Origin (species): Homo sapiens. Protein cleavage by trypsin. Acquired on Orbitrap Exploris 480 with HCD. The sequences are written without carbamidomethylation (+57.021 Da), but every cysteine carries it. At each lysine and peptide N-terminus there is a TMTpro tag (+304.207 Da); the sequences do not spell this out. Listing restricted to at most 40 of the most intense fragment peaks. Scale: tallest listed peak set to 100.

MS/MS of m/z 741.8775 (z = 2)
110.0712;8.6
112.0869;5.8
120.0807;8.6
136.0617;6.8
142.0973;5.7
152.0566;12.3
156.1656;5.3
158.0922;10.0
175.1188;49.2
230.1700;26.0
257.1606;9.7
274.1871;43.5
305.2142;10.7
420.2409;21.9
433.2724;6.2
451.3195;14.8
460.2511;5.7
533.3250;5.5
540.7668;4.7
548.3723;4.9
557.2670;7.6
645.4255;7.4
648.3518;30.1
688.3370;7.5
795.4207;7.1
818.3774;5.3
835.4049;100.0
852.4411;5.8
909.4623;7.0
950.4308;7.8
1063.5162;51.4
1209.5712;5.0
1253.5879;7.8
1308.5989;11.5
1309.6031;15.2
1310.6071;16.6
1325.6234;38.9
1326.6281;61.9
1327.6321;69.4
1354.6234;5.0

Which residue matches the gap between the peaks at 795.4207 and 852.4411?
A difference of 57.0204 is observed; it matches glycine (G), residue mass 57.0215.

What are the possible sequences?
DLDFGGNGEVR
How sure: 0.99

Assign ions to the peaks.
immonium R-17 112.0869 | immonium F 120.0807 | y1-17 158.0922 | y1 175.1188 | y2-17 257.1606 | y2 274.1871 | whole tag 305.2142 | b1 420.2409 | y4 460.2511 | b2 533.3250 | y5-17 557.2670 | b3 648.3518 | y7 688.3370 | b4 795.4207 | y8-17 818.3774 | y8 835.4049 | b5 852.4411 | b6 909.4623 | y9 950.4308 | y10 1063.5162 | b9 1209.5712

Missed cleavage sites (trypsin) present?
There are none.

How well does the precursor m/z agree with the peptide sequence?
The m/z calculates to 741.8790, so the error is -2.1 ppm.